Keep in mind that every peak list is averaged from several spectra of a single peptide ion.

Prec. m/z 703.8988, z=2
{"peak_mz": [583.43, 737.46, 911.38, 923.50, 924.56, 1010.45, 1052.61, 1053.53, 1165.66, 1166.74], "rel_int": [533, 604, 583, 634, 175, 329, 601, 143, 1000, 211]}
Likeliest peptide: LQLEWHQALLR (prob. 90%)
Mods: none
Fragment matches:
y6 737.46
y7 923.50
y8 1052.61
y9 1165.66
y9++ 583.43
y7 13C 924.56
y8 13C 1053.53
y9 13C 1166.74

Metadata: The sample material stems from Escherichia coli. Fragmentation type: HCD. Expect fragment mass errors of up to 0.5 m/z.